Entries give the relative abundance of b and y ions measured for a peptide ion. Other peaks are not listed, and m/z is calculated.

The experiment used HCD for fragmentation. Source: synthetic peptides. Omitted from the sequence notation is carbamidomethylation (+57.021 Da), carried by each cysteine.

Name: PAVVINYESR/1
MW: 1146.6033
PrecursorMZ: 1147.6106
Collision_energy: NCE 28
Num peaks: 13
169.097 9 b(2)
175.119 50 y(1)
262.151 100 y(2)
268.166 48 b(3)
367.234 98 b(4)
391.194 11 y(3)
480.318 40 b(5)
554.257 30 y(4)
594.361 26 b(6)
668.300 13 y(5)
757.424 19 b(7)
886.467 36 b(8)
973.499 15 b(9)

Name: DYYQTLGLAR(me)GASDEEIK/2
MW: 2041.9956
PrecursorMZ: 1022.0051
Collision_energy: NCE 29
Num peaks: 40
147.113 62 y(1)
260.197 100 y(2)
279.098 44 b(2)
389.239 21 y(3)
442.161 29 b(3)
518.282 70 y(4)
570.219 16 b(4)
630.333 8 y(12)^2
633.309 11 y(5)
671.267 28 b(5)
686.875 10 y(13)^2
720.341 17 y(6)
737.399 19 y(14)^2
784.351 4 b(6)
791.378 5 y(7)
801.428 30 y(15)^2
827.889 3 b(15)^2
841.373 11 b(7)
848.400 24 y(8)
882.960 48 y(16)^2
892.410 15 b(16)^2
948.952 3 b(17)^2
954.457 7 b(8)
964.492 81 y(17)^2
1018.516 14 y(9)
1025.494 4 b(9)
1089.553 27 y(10)
1195.611 16 b(10)
1202.638 7 y(11)
1252.632 3 b(11)
1259.659 61 y(12)
1323.669 16 b(12)
1372.743 23 y(13)
1410.701 11 b(13)
1473.791 27 y(14)
1525.728 46 b(14)
1601.849 8 y(15)
1654.771 16 b(15)
1783.813 41 b(16)
1896.897 12 b(17)

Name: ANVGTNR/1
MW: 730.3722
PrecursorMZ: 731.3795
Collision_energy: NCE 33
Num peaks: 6
175.119 100 y(1)
186.087 58 b(2)
285.156 22 b(3)
289.162 19 y(2)
447.231 20 y(4)
546.299 20 y(5)

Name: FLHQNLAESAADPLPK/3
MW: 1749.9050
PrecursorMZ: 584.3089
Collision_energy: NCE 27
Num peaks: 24
147.113 7 y(1)
244.166 52 y(2)
320.664 7 b(5)^2
356.205 4 y(7)^2
357.250 2 y(3)
377.206 22 b(6)^2
398.219 7 b(3)
399.721 8 y(8)^2
412.724 16 b(7)^2
454.302 100 y(4)
477.246 12 b(8)^2
520.762 10 b(9)^2
526.277 5 b(4)
556.280 6 b(10)^2
569.329 23 y(5)
640.366 76 y(6)
711.404 41 y(7)
753.404 54 b(6)
798.436 82 y(8)
824.441 41 b(7)
927.478 56 y(9)
953.484 23 b(8)
998.515 15 y(10)
1040.516 6 b(9)

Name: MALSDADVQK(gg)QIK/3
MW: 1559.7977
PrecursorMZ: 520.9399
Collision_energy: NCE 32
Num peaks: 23
147.113 57 y(1)
203.085 93 b(2)
260.197 20 y(2)
379.730 6 y(5)^2
388.255 22 y(3)
403.201 5 b(4)
429.264 9 y(6)^2
486.777 7 y(7)^2
518.228 7 b(5)
522.296 18 y(8)^2
579.809 20 y(9)^2
589.265 6 b(6)
623.325 43 y(10)^2
630.393 89 y(4)
679.867 27 y(11)^2
704.292 24 b(7)
715.386 19 y(12)^2
758.452 100 y(5)
857.520 53 y(6)
972.547 59 y(7)
1043.584 33 y(8)
1158.611 30 y(9)
1245.643 43 y(10)

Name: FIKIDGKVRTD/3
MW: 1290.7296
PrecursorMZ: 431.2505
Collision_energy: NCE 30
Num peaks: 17
134.045 5 y(1)
235.092 1 y(2)
261.160 6 b(2)
309.682 3 y(5)^2
338.193 59 y(6)^2
391.194 10 y(3)
395.706 6 y(7)^2
452.248 13 y(8)^2
490.262 46 y(4)
502.339 3 b(4)
516.296 100 y(9)^2
572.838 32 y(10)^2
617.366 13 b(5)
618.357 8 y(5)
675.378 16 y(6)
790.405 25 y(7)
903.489 17 y(8)

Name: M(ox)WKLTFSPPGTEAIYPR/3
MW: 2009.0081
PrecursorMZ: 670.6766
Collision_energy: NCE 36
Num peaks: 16
175.119 15 y(1)
272.172 16 y(2)
334.122 5 b(2)
435.235 19 y(3)
502.264 21 y(9)^2
548.319 22 y(4)
550.790 52 y(10)^2
575.301 5 b(4)
619.356 39 y(5)
676.349 4 b(5)
748.399 21 y(6)
849.446 12 y(7)
906.468 39 y(8)
910.449 13 b(7)
1003.521 100 y(9)
1100.573 12 y(10)

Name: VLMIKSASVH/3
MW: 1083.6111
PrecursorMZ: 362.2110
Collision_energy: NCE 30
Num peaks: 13
156.077 100 y(1)
213.160 13 b(2)
255.145 10 y(2)
314.674 21 y(6)^2
342.177 11 y(3)
371.216 10 y(7)^2
413.214 11 y(4)
436.737 21 y(8)^2
493.279 14 y(9)^2
500.246 52 y(5)
628.341 52 y(6)
741.425 20 y(7)
872.466 4 y(8)

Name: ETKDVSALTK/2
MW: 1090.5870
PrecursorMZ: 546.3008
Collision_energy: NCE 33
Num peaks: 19
147.113 51 y(1)
231.098 5 b(2)
248.160 82 y(2)
359.193 2 b(3)
361.245 18 y(3)
431.256 48 y(8)^2
432.282 13 y(4)
474.219 8 b(4)
481.779 31 y(9)^2
519.314 53 y(5)
573.288 3 b(5)
618.382 43 y(6)
660.320 2 b(6)
731.357 6 b(7)
733.409 100 y(7)
844.441 4 b(8)
861.504 29 y(8)
945.489 2 b(9)
962.552 3 y(9)

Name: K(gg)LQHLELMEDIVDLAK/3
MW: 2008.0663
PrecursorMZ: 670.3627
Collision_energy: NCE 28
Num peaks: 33
147.113 15 y(1)
218.150 12 y(2)
311.177 7 b(4)^2
331.234 12 y(3)
356.229 10 b(2)
367.719 14 b(5)^2
432.240 60 b(6)^2
446.261 31 y(4)
451.745 6 y(8)^2
484.288 4 b(3)
488.782 71 b(7)^2
517.265 12 y(9)^2
545.329 50 y(5)
554.303 38 b(8)^2
573.807 6 y(10)^2
618.824 21 b(9)^2
621.347 23 b(4)
658.413 30 y(6)
676.337 32 b(10)^2
732.879 9 b(11)^2
734.431 11 b(5)
773.440 80 y(7)
827.429 5 y(14)^2
839.927 4 b(13)^2
863.473 44 b(6)
883.971 7 y(15)^2
902.483 100 y(8)
976.557 49 b(7)
1033.523 56 y(9)
1107.598 15 b(8)
1146.608 21 y(10)
1275.650 7 y(11)
1351.667 5 b(10)

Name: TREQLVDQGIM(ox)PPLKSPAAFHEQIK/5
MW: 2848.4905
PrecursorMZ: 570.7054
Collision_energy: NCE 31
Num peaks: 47
147.113 8 y(1)
258.132 6 b(4)^2
258.156 2 b(2)
260.197 3 y(2)
314.674 8 b(5)^2
315.171 3 y(8)^3
327.682 5 y(5)^2
364.208 3 b(6)^2
387.199 5 b(3)
388.255 3 y(3)
401.216 4 y(6)^2
421.722 2 b(7)^2
436.735 3 y(7)^2
489.277 3 y(13)^3
514.262 3 b(9)^2
515.257 56 b(4)
517.298 5 y(4)
520.780 10 y(9)^2
521.628 13 y(14)^3
564.296 6 y(10)^2
570.640 20 y(15)^3
570.804 10 b(10)^2
608.334 2 y(16)^3
627.341 12 y(17)^3
628.341 100 b(5)
636.340 2 b(17)^3
654.357 10 y(5)
670.028 1 y(18)^3
684.885 2 y(12)^2
708.370 3 y(19)^3
727.410 19 b(6)
733.412 12 y(13)^2
778.407 1 b(21)^3
781.938 67 y(14)^2
801.425 6 y(6)
842.437 8 b(7)
855.456 16 y(15)^2
872.462 4 y(7)
911.998 2 y(16)^2
940.509 14 y(17)^2
943.500 2 y(8)
989.525 1 b(18)^2
1027.517 1 b(9)
1040.552 8 y(9)
1127.584 6 y(10)
1255.679 2 y(11)
1562.869 1 y(14)

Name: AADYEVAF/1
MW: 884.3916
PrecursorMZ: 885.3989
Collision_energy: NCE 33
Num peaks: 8
143.081 16 b(2)
166.086 11 y(1)
237.123 13 y(2)
258.108 100 b(3)
421.172 29 b(4)
550.214 82 b(5)
649.283 28 b(6)
720.320 4 b(7)

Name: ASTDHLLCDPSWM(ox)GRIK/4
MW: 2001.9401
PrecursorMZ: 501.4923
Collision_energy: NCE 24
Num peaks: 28
147.113 2 y(1)
159.076 17 b(2)
330.845 3 y(8)^3
403.721 3 y(6)^2
422.530 2 y(10)^3
447.237 2 y(7)^2
449.708 1 b(8)^2
460.225 1 y(11)^3
473.319 2 y(4)
495.763 75 y(8)^2
497.920 1 y(12)^3
507.221 3 b(9)^2
512.210 1 b(5)
543.606 7 y(13)^3
553.277 8 y(9)^2
581.948 9 y(14)^3
615.631 100 y(15)^3
619.619 2 b(16)^3
620.355 4 y(5)
625.294 4 b(6)
633.292 36 y(10)^2
644.642 88 y(16)^3
689.834 8 y(11)^2
738.378 4 b(7)
746.376 4 y(12)^2
806.434 2 y(6)
814.905 1 y(13)^2
1013.436 1 b(9)

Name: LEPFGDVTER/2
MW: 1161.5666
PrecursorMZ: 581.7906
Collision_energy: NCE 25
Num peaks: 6
243.134 9 b(2)
460.727 100 y(8)^2
504.278 1 y(4)
676.326 8 y(6)
823.394 4 y(7)
920.447 18 y(8)